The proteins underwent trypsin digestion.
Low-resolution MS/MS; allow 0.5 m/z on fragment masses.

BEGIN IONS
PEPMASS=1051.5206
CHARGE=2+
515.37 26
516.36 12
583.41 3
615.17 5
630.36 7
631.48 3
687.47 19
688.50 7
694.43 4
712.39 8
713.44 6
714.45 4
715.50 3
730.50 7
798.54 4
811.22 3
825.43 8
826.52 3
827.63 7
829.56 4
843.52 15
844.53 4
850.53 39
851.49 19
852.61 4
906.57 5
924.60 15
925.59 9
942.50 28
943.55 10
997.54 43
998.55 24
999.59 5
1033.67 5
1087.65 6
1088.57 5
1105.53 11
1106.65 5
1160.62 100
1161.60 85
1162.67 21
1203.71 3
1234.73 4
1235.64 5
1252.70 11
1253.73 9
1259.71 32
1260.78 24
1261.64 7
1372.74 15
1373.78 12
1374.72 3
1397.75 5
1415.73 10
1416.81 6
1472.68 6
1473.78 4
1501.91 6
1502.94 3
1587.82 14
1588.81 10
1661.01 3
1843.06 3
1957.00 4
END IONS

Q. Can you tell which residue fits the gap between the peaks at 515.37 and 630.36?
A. Delta = 114.99; match: aspartate (D) (residue mass 115.03).

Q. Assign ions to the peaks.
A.
m/z 515.37: y5
m/z 630.36: y6
m/z 687.47: y7
m/z 850.53: y8
m/z 997.54: y9
m/z 1160.62: y10
m/z 1259.71: y11
m/z 1372.74: y12
m/z 1501.91: y13
m/z 730.50: b7
m/z 843.52: b8
m/z 942.50: b9
m/z 1105.53: b10
m/z 1252.70: b11
m/z 1415.73: b12
m/z 1472.68: b13
m/z 1587.82: b14
m/z 583.41: b6-18
m/z 712.39: b7-18
m/z 825.43: b8-18
m/z 924.60: b9-18
m/z 1087.65: b10-18
m/z 1234.73: b11-18
m/z 1235.64: b11-17
m/z 1397.75: b12-18
m/z 631.48: y6 M+1
m/z 688.50: y7 M+1
m/z 826.52: b8-18 M+1
m/z 844.53: b8 M+1
m/z 851.49: y8 M+1
m/z 925.59: b9-18 M+1
m/z 943.55: b9 M+1
m/z 998.55: y9 M+1
m/z 1106.65: b10 M+1
m/z 1161.60: y10 M+1
m/z 1253.73: b11 M+1
m/z 1260.78: y11 M+1
m/z 1373.78: y12 M+1
m/z 1416.81: b12 M+1
m/z 1473.78: b13 M+1
m/z 1502.94: y13 M+1
m/z 1588.81: b14 M+1

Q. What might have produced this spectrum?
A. VLDDGTELVYFYGDPSALK
How sure: very high

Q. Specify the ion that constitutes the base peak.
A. m/z 1160.62 is identified as y10, representing the last 10 residues (YFYGDPSALK), charge 1+.